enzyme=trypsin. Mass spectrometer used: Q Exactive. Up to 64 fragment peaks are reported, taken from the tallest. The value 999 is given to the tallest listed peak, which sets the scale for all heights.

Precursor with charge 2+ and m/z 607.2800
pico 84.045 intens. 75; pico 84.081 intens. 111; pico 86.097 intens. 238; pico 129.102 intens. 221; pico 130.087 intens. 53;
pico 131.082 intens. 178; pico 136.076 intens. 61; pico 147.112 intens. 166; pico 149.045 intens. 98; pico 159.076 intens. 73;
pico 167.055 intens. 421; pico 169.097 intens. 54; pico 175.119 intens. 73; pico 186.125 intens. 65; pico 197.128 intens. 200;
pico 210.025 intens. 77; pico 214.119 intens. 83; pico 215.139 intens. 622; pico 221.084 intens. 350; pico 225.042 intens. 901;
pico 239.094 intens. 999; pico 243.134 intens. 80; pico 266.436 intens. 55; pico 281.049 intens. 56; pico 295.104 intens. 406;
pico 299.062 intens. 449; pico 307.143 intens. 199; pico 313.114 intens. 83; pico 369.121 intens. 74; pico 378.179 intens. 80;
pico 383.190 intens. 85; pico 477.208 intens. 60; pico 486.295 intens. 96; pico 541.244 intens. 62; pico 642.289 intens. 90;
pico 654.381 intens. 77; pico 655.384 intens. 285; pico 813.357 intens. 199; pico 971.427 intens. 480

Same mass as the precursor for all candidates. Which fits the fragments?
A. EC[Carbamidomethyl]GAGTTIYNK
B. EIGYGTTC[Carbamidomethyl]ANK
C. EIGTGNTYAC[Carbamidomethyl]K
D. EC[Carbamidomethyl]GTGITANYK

(C)
Count of matched b and y ions: 1 for A, 3 for B, 8 for C and 1 for D.

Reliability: secure
Ions assigned: 84.05: Imm-E-H2O, 84.08: Imm-K-NH3, 86.10: Imm-L/I, 129.10: y1-H2O, 130.09: y1-NH3, 136.08: Imm-Y, 147.11: y1, 215.14: a2, 243.13: b2, 307.14: y2, 378.18: y3, 383.19: b4-H2O, 477.21: y9-H2O++, 541.24: y4, 642.29: y5, 813.36: y7, 971.43: y9